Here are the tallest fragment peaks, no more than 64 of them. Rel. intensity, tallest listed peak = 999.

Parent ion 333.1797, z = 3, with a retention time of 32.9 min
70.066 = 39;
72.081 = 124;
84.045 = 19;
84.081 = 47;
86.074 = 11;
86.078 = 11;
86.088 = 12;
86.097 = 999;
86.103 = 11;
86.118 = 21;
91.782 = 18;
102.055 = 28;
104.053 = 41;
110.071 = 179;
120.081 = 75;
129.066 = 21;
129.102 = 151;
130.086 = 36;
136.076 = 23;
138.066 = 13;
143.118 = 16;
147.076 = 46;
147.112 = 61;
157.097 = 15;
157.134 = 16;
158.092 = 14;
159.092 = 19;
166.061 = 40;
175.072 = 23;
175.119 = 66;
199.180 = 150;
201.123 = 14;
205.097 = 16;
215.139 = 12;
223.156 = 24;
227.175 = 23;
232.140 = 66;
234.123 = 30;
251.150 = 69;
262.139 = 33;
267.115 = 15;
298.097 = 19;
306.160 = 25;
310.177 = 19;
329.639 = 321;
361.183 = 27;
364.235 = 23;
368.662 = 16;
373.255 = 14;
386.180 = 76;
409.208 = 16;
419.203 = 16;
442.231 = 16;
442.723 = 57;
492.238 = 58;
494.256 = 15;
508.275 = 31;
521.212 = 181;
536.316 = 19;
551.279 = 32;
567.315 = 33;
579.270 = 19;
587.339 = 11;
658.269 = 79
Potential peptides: {"LLLHC(cam)EGR": "99%"}
Theoretical neutral mass: 996.5175 Da
Intensity explained: 64%
Bonds covered: 7 of 7
Protein: Cell adhesion molecule 3 (Cadm3, Q99N28)
Protein positions: 248-255
Observed mass: 996.517 Da
Order taken from the database: none
Assigned peaks: 86.097: immonium L/I, 329.639: y5²⁺, 521.212: y4, 110.071: immonium H, 199.180: a2, 658.269: y5, 386.180: y6²⁺, 251.150: internal-LH, 175.119: y1, 232.140: y2, 442.723: y7²⁺, 102.055: immonium E, 361.183: y3, 223.156: internal-LH-CO, 364.235: internal-LLH, 227.175: b2, 84.045: immonium E-H2O, 298.097: internal-HC(cam), 158.092: y1-NH3

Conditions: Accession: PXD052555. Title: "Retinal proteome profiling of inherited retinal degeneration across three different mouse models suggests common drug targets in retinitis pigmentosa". Organism of origin: Mus musculus. Proteolysis was carried out with trypsin. Spectra from Q Exactive, fragmentation method HCD.